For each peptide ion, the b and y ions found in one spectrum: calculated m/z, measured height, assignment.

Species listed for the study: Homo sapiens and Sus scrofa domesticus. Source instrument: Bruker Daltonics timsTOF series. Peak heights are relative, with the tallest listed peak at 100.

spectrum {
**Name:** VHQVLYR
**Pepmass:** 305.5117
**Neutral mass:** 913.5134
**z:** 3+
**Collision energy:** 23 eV
# Peak m/z | relative abundance % | Annotation
237.1346 | 68 | b_2+
338.1823 | 100 | y_2+
365.1932 | 72 | b_3+
408.2298 | 79 | y_6++
451.2664 | 44 | y_3+
464.2616 | 79 | b_4+
550.3348 | 55 | y_4+
678.3933 | 38 | y_5+
}

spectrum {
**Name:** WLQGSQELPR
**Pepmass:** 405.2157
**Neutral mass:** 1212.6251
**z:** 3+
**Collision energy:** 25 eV
# Peak m/z | relative abundance % | Annotation
272.1717 | 100 | y_2+
300.1707 | 44 | b_2+
385.2558 | 73 | y_3+
428.2292 | 76 | b_3+
485.2507 | 62 | b_4+
514.2802 | 42 | y_9++
514.2984 | 63 | y_4+
572.2827 | 8 | b_5+
642.3569 | 78 | y_5+
729.3890 | 36 | y_6+
786.4105 | 53 | y_7+
914.4690 | 56 | y_8+
}

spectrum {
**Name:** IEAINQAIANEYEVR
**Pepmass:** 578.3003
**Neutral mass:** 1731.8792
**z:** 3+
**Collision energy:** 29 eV
# Peak m/z | relative abundance % | Annotation
314.1711 | 100 | b_3+
403.2299 | 70 | y_3+
427.2551 | 94 | b_4+
669.3566 | 68 | b_6+
695.3359 | 26 | y_5+
740.3937 | 57 | b_7+
809.3788 | 85 | y_6+
880.4159 | 97 | y_7+
993.5000 | 71 | y_8+
1064.5371 | 13 | y_9+
}